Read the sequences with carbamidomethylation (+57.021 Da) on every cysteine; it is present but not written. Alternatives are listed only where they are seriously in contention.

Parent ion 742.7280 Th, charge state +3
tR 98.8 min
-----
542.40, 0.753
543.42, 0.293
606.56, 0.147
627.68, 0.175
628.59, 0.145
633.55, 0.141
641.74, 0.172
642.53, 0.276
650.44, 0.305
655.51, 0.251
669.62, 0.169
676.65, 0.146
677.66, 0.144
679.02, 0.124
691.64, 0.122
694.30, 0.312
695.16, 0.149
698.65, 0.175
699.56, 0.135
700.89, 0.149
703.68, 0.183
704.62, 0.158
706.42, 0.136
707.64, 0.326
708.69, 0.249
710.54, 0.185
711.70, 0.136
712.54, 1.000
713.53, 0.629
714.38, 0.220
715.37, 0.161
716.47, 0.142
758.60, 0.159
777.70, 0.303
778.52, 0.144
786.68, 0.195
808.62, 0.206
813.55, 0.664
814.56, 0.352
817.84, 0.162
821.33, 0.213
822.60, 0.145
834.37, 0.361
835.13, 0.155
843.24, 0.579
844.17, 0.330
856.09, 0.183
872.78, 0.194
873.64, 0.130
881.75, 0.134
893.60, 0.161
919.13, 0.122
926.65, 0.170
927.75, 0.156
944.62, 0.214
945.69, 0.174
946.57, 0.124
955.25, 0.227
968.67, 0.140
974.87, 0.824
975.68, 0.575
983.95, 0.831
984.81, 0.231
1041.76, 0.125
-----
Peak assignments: 542.40 is y6, 655.51 is y7 +L, 712.54 is y8 +G, 813.55 is y9 +T, 944.62 is y10 +M, 703.68 is y14^2+, 881.75 is y17^2+ +EQV, 955.25 is y18^2+ +F, 983.95 is y19^2+ +G, 606.56 is b10^2+, 707.64 is b12^2+ +AM, 786.68 is b14^2+ +TG, 843.24 is b15^2+ +L, 543.42 is y6 isotope, 814.56 is y9 isotope
Proposed peptide: FLGFEQVFKDAMTGLPIGGAK
Confidence in the match: high
Modifications: none; Bond coverage: 10 of 20; Observed mass: 2225.162 Da; Stretches of unproven order: F1-L2, E5-V7, F8-D10, P16-K21

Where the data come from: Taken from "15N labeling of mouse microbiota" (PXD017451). Conditions of this sample: organism: Mus musculus gut microbiota; material: stool; treatment: 15N-labelled diet; mixture: labelled sample plus unlabelled day 0 reference. Digested with trypsin. Instrument: LTQ Orbitrap Elite (fragmentation by CID). MS2 resolution: low (0.5 m/z tolerance).